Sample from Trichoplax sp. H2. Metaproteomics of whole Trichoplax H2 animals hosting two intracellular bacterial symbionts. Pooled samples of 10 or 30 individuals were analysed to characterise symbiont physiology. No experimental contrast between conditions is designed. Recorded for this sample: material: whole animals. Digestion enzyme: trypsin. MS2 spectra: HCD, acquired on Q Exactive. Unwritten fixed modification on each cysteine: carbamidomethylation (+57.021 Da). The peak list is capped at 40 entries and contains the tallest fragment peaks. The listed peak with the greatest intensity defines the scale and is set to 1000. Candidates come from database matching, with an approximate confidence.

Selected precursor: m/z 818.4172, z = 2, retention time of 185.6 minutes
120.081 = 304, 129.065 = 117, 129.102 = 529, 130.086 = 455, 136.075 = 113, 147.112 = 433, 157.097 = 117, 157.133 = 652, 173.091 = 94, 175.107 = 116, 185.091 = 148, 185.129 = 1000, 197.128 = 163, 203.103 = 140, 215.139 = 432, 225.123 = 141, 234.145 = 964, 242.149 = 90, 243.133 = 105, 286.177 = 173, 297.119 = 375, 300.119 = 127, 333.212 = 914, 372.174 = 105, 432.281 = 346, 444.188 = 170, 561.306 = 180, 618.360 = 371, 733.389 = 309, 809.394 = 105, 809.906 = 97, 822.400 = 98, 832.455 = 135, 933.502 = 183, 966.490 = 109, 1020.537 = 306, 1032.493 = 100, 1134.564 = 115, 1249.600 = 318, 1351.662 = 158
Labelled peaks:
y1	147.112
y2	234.145
y3	333.212
y4	432.281
y5	618.360
y6	733.389
y7	832.455
y8	933.502
y9	1020.537
y10	1134.564
y11	1249.600
b2	185.129
b3	286.177
y1-18	129.102
y1-17	130.086
a2	157.133
precursor-17^2	809.906
int. AT	173.091
int. TT-28	175.107
int. TT-18	185.091
int. TT	203.103
Shortlist:
  IATTDNSTVDWVVSK [99%]
Modifications: none | Elemental formula: C71H114N18O26 | Calculated mass: 1634.8152 Da | Matched intensity: 71% | Source protein: Epidermal growth factor receptor substrate 15-like 1 (TRIADDRAFT_58856, B3S3V2) | Position in protein: 198-212 | Order not shown by the fragments: I1-A2